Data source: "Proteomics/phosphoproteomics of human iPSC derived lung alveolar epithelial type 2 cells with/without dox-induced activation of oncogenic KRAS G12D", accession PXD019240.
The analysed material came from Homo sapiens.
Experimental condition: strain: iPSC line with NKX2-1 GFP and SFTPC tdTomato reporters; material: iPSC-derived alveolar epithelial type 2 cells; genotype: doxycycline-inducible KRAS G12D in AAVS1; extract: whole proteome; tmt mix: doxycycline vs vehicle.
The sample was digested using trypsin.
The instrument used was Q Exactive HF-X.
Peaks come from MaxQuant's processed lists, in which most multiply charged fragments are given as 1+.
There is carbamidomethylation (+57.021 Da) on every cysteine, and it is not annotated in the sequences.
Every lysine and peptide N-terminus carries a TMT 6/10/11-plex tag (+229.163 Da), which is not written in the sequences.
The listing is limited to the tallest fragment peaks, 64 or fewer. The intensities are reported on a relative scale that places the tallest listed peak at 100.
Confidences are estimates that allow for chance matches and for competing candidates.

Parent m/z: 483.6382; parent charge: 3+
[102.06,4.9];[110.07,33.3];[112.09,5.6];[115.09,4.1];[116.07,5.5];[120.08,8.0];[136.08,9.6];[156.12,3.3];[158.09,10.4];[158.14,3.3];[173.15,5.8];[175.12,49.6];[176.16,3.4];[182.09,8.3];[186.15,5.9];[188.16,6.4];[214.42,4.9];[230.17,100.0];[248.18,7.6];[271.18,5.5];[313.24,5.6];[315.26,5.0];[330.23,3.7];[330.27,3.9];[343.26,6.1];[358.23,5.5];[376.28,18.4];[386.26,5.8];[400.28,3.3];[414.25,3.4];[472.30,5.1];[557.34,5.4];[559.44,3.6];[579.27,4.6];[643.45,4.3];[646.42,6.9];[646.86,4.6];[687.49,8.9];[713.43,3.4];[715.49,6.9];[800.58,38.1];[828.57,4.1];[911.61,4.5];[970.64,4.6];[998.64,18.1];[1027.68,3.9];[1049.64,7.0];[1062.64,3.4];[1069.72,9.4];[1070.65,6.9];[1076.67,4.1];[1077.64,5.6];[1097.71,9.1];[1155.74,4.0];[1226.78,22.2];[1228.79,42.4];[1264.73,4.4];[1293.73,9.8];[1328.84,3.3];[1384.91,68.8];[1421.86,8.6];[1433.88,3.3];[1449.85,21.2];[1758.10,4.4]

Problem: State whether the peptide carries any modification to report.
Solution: Yes, the peptide is modified: oxidation on M4.

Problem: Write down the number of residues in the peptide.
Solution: Residue count: 8.

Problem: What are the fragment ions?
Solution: y1+ +R (175.12), b1+ +Q (358.23), b2+ +K (715.49), b3+ +I (828.57), b5+ +M[Oxidation]S (1062.64), y1-NH3+ (158.09), y2-NH3+ (271.18), y5-CH4SO+ (557.34), y7-CH4SO+ (1027.68), b4-CH4SO+ (911.61), b5-CH4SO+ (998.64), b6-CH4SO+ (1097.71), a1+ (330.23), a2+ (687.49), a3+ (800.58), R-NH3 immonium (112.09), whole tag (230.17)

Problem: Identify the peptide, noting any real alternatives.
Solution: QKIM[Oxidation]SVIR
Certainty: 0.98